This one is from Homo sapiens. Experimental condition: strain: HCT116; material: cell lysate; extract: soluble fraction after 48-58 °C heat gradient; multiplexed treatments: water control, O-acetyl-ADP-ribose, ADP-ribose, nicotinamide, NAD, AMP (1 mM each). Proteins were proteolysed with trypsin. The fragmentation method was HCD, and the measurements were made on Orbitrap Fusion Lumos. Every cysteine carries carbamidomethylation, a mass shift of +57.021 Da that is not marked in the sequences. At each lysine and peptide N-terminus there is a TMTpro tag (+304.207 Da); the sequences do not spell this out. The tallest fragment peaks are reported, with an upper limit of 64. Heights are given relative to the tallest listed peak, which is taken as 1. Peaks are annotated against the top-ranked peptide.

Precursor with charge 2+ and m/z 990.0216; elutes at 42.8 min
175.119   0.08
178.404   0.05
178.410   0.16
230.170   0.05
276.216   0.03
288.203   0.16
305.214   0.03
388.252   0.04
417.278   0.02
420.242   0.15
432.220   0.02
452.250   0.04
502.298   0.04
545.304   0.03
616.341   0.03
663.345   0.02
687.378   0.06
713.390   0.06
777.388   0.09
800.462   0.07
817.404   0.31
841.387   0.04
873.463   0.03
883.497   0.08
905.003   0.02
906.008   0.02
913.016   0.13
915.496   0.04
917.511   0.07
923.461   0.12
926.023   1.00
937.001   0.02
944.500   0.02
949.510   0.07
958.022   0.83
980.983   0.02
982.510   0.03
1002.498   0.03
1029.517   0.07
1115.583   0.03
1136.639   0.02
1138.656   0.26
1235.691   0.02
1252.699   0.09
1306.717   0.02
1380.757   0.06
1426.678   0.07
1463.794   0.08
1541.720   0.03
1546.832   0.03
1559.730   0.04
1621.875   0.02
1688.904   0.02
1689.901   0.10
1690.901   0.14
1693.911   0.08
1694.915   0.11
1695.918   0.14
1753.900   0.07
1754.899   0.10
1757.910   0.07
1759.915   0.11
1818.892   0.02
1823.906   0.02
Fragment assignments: 175.119: y1, 305.214: tag ion, 432.220: y3, 452.250: b1, 545.304: y4, 616.341: y5, 663.345: b3-CH4SO, 687.378: y6, 777.388: b4-CH4SO, 800.462: y7, 841.387: b4, 958.022: precursor-CH4SO(2+), 1002.498: b6-CH4SO, 1115.583: b7-CH4SO, 1138.656: y10, 1252.699: y11, 1380.757: y12, 1463.794: y13-CH4SO
ID: M(ox)M(ox)QNPQILAALQER
How sure: 90%
Elemental formula: C77[13C]7H144N22[15N]2O26S2
Bonds covered: 10 of 13
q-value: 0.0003
Taxon: Homo sapiens
Neutral mass: 1978.029 Da
Residues the ladder does not order: P5-I7, Q12-E13